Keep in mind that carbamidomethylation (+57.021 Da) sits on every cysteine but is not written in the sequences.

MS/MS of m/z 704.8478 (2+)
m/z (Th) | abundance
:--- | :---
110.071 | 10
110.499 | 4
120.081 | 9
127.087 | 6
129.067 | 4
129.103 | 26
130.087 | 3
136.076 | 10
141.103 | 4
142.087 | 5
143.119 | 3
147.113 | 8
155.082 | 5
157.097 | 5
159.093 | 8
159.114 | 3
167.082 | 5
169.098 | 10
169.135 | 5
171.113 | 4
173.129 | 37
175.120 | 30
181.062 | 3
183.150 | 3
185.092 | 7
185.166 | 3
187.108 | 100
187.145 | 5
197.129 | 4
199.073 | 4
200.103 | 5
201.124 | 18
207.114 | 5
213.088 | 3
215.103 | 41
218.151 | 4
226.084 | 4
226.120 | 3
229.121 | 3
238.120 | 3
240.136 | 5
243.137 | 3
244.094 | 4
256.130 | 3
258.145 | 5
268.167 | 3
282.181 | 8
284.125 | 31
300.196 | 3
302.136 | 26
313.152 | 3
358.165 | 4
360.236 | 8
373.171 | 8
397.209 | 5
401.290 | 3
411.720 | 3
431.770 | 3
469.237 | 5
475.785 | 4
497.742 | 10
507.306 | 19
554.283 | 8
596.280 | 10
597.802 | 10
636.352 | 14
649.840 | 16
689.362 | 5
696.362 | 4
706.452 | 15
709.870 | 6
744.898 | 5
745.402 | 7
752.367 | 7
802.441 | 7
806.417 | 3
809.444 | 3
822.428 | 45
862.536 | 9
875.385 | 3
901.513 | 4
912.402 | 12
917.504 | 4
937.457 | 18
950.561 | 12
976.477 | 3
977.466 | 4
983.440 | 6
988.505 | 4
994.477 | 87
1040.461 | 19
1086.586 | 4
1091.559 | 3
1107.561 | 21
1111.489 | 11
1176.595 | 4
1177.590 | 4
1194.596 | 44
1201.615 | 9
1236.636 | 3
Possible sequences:
#1 DVSLGDWEFGKR - 0.99
Theoretical neutral mass: 1407.6783 Da
Precursor mass error: +2.0 ppm
Cleavages seen: 9 of 11
Source protein: 182 kDa tankyrase-1-binding protein (TNKS1BP1, Q9C0C2)
Protein's organism: Homo sapiens
Annotation:
a2 187.108
y8 994.477
y6 822.428
y10 1194.596
b2 215.103
int SL-28 173.129
b3-18 284.125
y1 175.120
b3 302.136
y9 1107.561
y4 507.306
int SL 201.124
y7 937.457
y5 636.352
y10(2+) 597.802
y8(2+) 497.742
imm F 120.081
y3 360.236
int VSL-18 282.181
y9(2+) 554.283
int SLGD 373.171
imm W 159.093
int SLG 258.145
b4-18 397.209
int SLG-18 240.136
int LG 171.113
y6(2+) 411.720
int LG-28 143.119
int VSL 300.196

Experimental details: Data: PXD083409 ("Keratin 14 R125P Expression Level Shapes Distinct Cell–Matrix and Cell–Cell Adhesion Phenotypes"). The sample was prepared from Homo sapiens. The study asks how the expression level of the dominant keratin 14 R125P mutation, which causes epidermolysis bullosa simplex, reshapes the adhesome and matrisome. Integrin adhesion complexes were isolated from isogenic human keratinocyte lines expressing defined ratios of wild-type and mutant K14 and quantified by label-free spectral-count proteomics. Conditions of this sample: material: integrin adhesion complexes from keratinocytes; time: 72 h culture; extract: DTBP-crosslinked integrin adhesion complex isolation, in-gel trypsin digestion. The digest was prepared with trypsin. Acquisition instrument: Q Exactive HF.